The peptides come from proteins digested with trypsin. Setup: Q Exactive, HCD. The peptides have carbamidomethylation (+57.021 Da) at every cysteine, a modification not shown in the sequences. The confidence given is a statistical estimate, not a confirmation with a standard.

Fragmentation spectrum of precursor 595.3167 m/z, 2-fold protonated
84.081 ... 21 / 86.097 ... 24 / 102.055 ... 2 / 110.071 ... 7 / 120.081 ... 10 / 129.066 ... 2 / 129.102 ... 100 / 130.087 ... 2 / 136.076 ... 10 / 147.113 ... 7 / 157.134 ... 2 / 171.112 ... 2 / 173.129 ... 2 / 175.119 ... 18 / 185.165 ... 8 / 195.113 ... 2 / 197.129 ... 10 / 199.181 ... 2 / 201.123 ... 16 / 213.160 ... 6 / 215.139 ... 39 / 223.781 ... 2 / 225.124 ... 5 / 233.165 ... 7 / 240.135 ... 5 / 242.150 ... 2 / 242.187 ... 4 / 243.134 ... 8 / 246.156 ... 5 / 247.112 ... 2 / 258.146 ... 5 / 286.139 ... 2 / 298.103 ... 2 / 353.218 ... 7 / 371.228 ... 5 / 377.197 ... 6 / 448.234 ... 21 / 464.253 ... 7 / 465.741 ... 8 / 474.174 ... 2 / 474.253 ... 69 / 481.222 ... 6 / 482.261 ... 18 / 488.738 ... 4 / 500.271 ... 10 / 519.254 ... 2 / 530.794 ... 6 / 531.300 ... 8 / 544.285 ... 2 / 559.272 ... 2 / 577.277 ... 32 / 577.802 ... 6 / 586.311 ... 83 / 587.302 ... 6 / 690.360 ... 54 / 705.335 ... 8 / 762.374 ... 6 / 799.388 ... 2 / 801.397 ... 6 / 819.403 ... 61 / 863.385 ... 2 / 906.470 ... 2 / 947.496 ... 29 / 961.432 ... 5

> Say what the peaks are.
175.119,y1 +R
246.156,y2 +A
377.197,y3 +M
448.234,y4 +A
577.277,y5 +E
690.360,y6 +L
819.403,y7 +E
947.496,y8 +K
474.253,y8^2
530.794,y9^2 +I
243.134,b2 +EI
371.228,b3 +K
500.271,b4 +E
801.397,y7-18
465.741,y8-17^2
225.124,b2-18
353.218,b3-18
482.261,b4-18
102.055,a1
215.139,a2
586.311,precursor-18^2
240.135,internal KE-18
242.187,internal IK
258.146,internal KE
84.081,immonium K-17
86.097,immonium L/I
531.300,y9^2 isotope

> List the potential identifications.
EIKELEAMAR (confidence 99%)